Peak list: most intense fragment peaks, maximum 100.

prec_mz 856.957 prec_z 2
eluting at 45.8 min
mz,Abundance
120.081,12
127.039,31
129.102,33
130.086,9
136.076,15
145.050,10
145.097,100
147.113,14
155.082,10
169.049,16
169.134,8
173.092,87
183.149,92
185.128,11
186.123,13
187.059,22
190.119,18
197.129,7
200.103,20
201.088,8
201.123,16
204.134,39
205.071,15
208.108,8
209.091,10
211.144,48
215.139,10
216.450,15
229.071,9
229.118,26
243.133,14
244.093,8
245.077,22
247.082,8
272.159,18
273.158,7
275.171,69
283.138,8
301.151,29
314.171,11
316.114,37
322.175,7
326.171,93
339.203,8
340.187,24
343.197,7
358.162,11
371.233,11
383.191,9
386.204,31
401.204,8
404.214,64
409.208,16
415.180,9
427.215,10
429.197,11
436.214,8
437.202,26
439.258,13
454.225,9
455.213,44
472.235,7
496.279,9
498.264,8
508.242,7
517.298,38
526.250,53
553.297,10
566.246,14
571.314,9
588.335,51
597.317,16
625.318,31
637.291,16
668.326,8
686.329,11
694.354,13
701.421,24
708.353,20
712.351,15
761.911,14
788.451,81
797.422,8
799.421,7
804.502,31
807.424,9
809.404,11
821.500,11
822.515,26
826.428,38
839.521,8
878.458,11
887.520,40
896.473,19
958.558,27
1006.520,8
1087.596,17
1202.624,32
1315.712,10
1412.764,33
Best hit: TAQPLDEAVSLAIEAGK
How sure: 99%
Modifications: none | Chemical formula: C74H125N19O27 | Monoisotopic mass: 1711.8992 Da | Intensity explained: 56% | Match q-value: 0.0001 | From protein: Elongation factor 2 (AA0117_g10212, A0A177DKK1) | Neutral mass: 1711.899 Da | Specificity: one end was not made by the enzyme | Stretches of unproven order: T1-A2
Explained peaks:
  129.102 y1-H2O+
  130.086 y1-NH3+
  145.097 a2+
  147.113 y1+
  155.082 b2-H2O+
  173.092 b2+
  186.123 y2-H2O+
  204.134 y2+
  272.159 internal SLA
  273.158 a3+
  275.171 y3+
  283.138 b3-H2O+
  301.151 b3+
  314.171 internal AIE
  316.114 internal DEA
  326.171 internal PLD
  339.203 internal QPL
  358.162 internal LDE
  386.204 y4-H2O+
  404.214 y4+
  415.180 internal DEAV
  429.197 internal LDEA
  455.213 internal PLDE
  517.298 y5+
  526.250 internal PLDEA
  571.314 y6-NH3+
  588.335 y6+
  625.318 internal PLDEAV
  701.421 y7+
  761.911 y15-H2O++
  788.451 y8+
  797.422 y16-H2O++
  887.520 y9+
  958.558 y10+
  1087.596 y11+
  1202.624 y12+
  1315.712 y13+
  1412.764 y14+

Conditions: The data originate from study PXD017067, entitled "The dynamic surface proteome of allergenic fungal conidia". The study profiles surface-exposed and secreted proteins of allergenic fungal conidia by trypsin shaving, comparing the Aspergillus fumigatus surface proteome across growth temperatures and germination stages, and extends the comparison to Alternaria alternata, Penicillium rubens and Cladosporium herbarum. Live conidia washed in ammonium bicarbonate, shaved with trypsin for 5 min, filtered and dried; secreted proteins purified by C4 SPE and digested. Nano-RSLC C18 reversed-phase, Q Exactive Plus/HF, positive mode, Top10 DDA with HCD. Recorded for this sample: organism: Alternaria alternata; material: resting conidia. Peptides were produced with trypsin as the protease.